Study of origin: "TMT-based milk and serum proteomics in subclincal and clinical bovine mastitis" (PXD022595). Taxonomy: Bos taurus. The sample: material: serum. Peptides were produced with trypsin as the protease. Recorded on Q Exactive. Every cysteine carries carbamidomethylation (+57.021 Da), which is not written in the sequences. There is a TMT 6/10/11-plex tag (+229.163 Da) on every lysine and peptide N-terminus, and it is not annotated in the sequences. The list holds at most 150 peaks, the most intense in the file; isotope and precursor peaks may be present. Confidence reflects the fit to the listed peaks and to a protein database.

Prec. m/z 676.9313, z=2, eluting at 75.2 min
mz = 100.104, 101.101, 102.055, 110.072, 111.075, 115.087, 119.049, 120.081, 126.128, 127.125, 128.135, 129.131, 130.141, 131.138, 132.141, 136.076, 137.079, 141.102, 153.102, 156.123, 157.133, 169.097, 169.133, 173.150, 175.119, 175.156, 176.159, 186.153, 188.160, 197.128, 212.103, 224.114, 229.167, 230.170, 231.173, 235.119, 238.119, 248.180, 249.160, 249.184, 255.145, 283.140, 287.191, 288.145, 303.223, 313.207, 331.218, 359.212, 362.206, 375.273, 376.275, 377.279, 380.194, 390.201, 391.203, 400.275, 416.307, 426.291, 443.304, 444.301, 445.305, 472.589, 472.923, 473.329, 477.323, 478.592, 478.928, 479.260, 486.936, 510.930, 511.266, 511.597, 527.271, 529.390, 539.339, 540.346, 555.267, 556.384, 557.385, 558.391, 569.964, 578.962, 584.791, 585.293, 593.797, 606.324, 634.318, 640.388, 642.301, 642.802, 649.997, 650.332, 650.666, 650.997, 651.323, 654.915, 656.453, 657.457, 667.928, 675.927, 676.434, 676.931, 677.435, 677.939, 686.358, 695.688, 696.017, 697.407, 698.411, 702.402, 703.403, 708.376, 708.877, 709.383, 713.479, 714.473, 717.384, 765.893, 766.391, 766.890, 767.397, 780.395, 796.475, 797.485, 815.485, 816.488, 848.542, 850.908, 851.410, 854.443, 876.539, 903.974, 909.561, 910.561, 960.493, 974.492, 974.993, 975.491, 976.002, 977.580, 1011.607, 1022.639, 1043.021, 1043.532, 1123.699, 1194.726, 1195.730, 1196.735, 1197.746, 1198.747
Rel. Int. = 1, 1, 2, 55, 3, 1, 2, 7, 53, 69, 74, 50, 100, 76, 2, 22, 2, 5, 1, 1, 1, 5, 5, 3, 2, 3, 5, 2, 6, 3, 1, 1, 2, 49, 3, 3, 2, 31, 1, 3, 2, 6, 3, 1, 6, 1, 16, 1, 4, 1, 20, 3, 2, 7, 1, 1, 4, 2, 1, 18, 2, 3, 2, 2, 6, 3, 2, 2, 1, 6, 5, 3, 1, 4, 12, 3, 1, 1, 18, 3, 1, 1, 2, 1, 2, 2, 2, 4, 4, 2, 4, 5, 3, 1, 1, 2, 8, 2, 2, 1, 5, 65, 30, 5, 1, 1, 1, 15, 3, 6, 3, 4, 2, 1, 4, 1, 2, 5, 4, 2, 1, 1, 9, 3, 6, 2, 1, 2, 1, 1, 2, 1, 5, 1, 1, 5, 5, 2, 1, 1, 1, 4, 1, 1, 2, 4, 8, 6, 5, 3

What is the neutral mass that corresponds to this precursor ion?
M = (m/z − 1.00728) × 2 = 1351.848 Da.

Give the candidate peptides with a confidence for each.
TLLVGYTK - very strong

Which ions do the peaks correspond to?
126.128 is reporter ion, 127.125 is reporter ion, 128.135 is reporter ion, 129.131 is reporter ion, 130.141 is reporter ion, 131.138 is reporter ion, 132.141 is reporter ion+i, 136.076 is Imm-Y, 137.079 is Imm-Y+i, 230.170 is intact tag, 231.173 is intact tag+i, 303.223 is a(1), 331.218 is b(1), 376.275 is y(1), 377.279 is y(1)+i, 416.307 is a(2), 426.291 is b(2)-18, 444.301 is b(2), 445.305 is b(2)+i, 477.323 is y(2), 529.390 is a(3), 557.385 is b(3), 558.391 is b(3)+i, 640.388 is y(3), 656.453 is b(4), 657.457 is b(4)+i, 667.928 is prec-18(2+), 676.931 is prec(2+), 677.435 is prec(2+)+i, 677.939 is prec(2+)+2i, 697.407 is y(4), 698.411 is y(4)+i, 713.479 is b(5), 796.475 is y(5), 797.485 is y(5)+i, 848.542 is a(6), 876.539 is b(6), 909.561 is y(6), 910.561 is y(6)+i, 977.580 is b(7), 1022.639 is y(7)

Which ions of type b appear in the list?
b1, b2, b3, b4, b5, b6 and b7.